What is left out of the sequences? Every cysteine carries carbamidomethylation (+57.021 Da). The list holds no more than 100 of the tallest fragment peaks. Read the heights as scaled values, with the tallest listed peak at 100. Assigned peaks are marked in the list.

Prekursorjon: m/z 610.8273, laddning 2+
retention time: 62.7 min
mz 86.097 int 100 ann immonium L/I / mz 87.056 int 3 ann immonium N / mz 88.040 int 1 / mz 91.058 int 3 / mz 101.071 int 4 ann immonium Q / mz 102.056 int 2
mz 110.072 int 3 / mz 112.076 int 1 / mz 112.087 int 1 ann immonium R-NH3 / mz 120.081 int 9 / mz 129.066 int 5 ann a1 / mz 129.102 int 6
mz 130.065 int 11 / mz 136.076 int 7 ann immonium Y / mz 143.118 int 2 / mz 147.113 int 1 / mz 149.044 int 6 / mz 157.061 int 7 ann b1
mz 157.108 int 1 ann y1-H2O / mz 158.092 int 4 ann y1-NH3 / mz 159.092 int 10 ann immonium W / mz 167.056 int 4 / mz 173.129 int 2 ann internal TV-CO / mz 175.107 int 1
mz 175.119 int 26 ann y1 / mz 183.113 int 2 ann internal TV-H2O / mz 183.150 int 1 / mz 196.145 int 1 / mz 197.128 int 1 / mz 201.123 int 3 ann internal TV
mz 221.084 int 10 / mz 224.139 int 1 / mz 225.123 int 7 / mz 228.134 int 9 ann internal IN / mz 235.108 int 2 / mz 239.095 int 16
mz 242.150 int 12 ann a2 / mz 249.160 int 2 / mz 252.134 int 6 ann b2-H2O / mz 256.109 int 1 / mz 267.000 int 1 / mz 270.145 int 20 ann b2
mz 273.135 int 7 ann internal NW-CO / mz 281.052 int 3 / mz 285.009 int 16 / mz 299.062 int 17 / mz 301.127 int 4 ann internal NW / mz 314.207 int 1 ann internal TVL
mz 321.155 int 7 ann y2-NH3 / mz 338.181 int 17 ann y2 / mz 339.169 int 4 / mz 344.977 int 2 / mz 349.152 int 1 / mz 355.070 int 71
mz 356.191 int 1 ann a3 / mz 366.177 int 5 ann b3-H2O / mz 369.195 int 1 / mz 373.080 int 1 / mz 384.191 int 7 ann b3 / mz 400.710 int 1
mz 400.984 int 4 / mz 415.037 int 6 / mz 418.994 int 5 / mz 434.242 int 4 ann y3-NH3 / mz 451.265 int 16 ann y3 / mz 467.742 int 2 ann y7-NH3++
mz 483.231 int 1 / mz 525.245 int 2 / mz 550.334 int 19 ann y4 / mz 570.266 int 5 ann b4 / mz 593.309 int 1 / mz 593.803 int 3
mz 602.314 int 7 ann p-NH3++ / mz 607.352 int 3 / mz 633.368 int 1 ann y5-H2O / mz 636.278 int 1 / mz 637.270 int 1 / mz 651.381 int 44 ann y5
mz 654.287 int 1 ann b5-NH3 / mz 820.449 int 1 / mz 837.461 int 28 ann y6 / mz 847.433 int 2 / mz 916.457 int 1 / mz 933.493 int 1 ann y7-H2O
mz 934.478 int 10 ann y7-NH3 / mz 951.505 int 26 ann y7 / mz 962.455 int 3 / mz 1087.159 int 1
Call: [Formyl]-QINWTVLYR, fairly confident, 90%
Formula: C57H85N15O15
Mass error: +4.2 ppm
Intensity explained: 63%
Bond coverage: 8 of 8
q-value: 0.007
Protein match: Large ribosomal subunit protein eL24 (RPL24, P83731)
Residues: 48-56
Taxon: Homo sapiens
Observed mass: 1219.640 Da

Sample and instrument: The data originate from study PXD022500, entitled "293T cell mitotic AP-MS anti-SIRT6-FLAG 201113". Organism: Homo sapiens. Conditions of this sample: strain: HEK293T; material: cells; treatment: paclitaxel (mitotic arrest); time: mitosis; medium: DMEM with 10% fetal bovine serum; extract: anti-FLAG immunoprecipitation, in-gel digest. Proteins were cut into peptides with trypsin. Instrument: Q Exactive HF (fragmentation by HCD).